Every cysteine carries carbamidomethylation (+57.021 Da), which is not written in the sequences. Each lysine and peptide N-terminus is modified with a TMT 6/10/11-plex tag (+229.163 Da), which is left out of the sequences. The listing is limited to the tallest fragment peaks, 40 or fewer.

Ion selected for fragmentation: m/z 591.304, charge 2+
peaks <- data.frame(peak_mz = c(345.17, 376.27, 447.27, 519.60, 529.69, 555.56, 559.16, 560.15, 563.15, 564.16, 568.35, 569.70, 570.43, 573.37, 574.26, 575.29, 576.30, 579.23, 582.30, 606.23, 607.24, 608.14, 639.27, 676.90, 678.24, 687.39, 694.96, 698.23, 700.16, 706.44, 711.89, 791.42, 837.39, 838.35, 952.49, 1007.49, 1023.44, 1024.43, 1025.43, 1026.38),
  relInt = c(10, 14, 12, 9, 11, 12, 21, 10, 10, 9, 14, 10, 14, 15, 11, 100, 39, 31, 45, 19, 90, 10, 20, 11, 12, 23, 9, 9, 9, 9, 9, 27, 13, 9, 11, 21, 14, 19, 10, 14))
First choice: DFDALSER
Confidence: 95%
Runners-up: none
PTMs: only the fixed ones; Monoisotopic mass: 1180.5927 Da; Bonds covered: 5 of 7; Source protein: ADP-ribosylation factor-like protein 13B (Arl13b, Q640N2); Residues: 193-200; Order taken from the database: F2-D3, S6-E7
Fragment matches:
y5	575.29
y7 +FD	837.39
b1 +D	345.17
b3 +FD	607.24
b4 +A	678.24
b5 +L	791.42
b7 +SE	1007.49
a3	579.23
precursor-H2O++	582.30
y5 13C	576.30
b3 13C	608.14

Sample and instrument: This sample is of Mus musculus origin. Proteolysis was carried out with trypsin. MS2 spectra: CID, acquired on Orbitrap Fusion Lumos. The fragment scans are low resolution (about ±0.5 m/z).